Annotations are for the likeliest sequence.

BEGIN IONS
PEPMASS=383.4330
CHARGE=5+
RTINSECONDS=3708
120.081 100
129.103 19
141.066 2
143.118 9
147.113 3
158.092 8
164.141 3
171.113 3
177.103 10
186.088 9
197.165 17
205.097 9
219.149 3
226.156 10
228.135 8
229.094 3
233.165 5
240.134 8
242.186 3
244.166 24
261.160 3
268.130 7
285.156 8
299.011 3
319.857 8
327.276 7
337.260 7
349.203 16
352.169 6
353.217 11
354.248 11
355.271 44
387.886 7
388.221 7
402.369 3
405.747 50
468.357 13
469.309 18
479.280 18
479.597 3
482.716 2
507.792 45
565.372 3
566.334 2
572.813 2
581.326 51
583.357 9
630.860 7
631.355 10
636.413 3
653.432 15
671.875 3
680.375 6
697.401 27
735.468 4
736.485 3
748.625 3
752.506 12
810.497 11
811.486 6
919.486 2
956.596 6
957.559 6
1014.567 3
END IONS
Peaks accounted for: 147.11 is y1+ +K, 244.17 is y2+ +P, 583.36 is y5+ +NPK, 697.40 is y6+ +N, 349.20 is y6++, 405.75 is y7++ +I, 957.56 is y8+ +F, 479.28 is y8++, 319.86 is y8+++, 1014.57 is y9+ +G, 507.79 is y9++, 581.33 is y10++ +F, 387.89 is y10+++, 630.86 is y11++ +V, 242.19 is b2+ +KI, 355.27 is b3+ +I, 468.36 is b4+ +L, 653.43 is b6+ +NA, 752.51 is b7+ +V, 956.60 is b9+ +FG, 129.10 is y1-H2O+, 226.16 is y2-H2O+, 354.25 is y3-H2O+, 566.33 is y5-NH3+, 680.38 is y6-NH3+, 572.81 is y10-NH3++, 337.26 is b3-H2O+, 565.37 is b5-NH3+, 636.41 is b6-NH3+, 327.28 is a3+, 143.12 is AV-CO internal, 158.09 is NA-CO internal, 171.11 is AV internal, 177.10 is FG-CO internal, 186.09 is NA internal, 205.10 is FG internal, 228.14 is LN internal, 229.09 is NN internal, 233.17 is FI-CO internal, 261.16 is FI internal, 285.16 is NAV internal, 352.17 is FGF internal, 120.08 is Imm-F, 388.22 is y10+++ iso1
Top hit: KIILNAVFGFINNPKPK
ID confidence: 0.99
Modifications: none

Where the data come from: The sample originates from Homo sapiens. Protease: trypsin. Fragmentation method: HCD.